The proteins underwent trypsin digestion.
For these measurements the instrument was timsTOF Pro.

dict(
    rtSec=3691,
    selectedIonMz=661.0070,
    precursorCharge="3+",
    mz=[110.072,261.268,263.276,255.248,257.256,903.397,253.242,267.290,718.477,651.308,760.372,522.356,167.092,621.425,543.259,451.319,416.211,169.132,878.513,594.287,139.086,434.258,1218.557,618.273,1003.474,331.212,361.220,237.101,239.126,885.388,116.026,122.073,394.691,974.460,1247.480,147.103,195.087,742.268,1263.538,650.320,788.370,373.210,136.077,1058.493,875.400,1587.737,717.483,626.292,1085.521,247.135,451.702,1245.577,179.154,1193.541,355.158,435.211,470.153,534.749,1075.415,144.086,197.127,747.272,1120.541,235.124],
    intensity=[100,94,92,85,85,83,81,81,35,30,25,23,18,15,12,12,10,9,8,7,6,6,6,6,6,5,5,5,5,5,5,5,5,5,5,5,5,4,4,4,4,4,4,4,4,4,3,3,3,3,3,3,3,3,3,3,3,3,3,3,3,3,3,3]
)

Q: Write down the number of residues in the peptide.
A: 12 residues.

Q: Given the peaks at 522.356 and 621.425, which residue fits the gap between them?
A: A gap of 99.069 fits valine (V), residue mass 99.068.

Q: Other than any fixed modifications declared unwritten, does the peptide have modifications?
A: Affirmative: a TMTpro tag on the N-terminus, carbamidomethylation on C2, carbamidomethylation on C8 and a TMTpro tag on K12.

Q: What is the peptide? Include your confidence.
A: [TMTpro]-EC[Carbamidomethyl]GHDVTC[Carbamidomethyl]PVAK[TMTpro]
P(correct): 0.99

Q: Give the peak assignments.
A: [(110.072, "imm H"), (903.397, "b(5)"), (718.477, "y(4)"), (651.308, "b(3)"), (760.372, "a(4)"), (522.356, "y(2)"), (621.425, "y(3)"), (543.259, "b(7)-H2O++"), (451.319, "y(1)"), (878.513, "y(5)"), (594.287, "b(2)"), (434.258, "b(1)"), (885.388, "b(5)-H2O"), (394.691, "b(4)++"), (1263.538, "b(8)"), (788.370, "b(4)"), (875.400, "a(5)")]